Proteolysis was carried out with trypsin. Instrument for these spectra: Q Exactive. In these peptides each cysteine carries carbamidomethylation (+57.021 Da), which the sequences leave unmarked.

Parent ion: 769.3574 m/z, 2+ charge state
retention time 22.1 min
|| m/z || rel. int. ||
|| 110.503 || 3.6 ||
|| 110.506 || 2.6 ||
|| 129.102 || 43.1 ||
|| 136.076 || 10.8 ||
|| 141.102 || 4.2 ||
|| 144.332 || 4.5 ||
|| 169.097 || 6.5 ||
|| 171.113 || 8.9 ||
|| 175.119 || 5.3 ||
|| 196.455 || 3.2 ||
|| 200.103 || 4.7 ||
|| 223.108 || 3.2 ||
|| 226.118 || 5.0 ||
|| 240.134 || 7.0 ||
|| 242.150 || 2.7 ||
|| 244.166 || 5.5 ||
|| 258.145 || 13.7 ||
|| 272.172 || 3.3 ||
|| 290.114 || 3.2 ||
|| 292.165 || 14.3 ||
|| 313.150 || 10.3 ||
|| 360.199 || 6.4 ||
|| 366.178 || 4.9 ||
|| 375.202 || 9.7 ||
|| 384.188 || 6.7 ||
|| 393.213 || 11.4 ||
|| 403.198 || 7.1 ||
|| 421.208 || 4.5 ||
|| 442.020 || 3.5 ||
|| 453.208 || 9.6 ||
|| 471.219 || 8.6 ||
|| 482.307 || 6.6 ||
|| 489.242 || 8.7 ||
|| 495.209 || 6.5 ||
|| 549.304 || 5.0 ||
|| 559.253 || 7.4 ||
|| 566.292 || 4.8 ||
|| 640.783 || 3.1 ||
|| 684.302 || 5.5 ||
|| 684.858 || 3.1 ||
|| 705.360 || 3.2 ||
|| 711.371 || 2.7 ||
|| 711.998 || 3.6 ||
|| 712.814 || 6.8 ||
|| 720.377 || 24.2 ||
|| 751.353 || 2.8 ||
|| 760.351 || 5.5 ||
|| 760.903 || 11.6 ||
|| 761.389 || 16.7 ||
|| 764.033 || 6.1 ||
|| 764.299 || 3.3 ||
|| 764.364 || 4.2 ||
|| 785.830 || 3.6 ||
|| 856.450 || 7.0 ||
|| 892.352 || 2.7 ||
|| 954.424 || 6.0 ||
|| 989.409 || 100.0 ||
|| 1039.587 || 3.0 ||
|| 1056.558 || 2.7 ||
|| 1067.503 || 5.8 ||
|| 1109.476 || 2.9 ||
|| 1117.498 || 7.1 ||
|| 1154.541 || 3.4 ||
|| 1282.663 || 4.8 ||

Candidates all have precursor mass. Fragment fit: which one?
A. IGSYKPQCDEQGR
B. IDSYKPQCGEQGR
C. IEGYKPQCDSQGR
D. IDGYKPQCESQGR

A
Per candidate, the matched b and y ions number 16 for A, 4 for B, 3 for C and 3 for D.

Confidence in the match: firm
Fragment annotation:
989.41 y8
292.17 int(YK)
258.15 b3
393.21 a4
136.08 imm Y
171.11 b2
489.24 y4
559.25 y9^2
403.20 b4-H2O
1117.50 y9
240.13 b3-H2O
712.81 y12^2
495.21 y8^2
360.20 y3
760.35 parent-H2O^2
684.30 y11^2
175.12 y1
226.12 int(PQ)
549.30 b5
421.21 b4
764.30 y6
640.78 y10^2
892.35 y7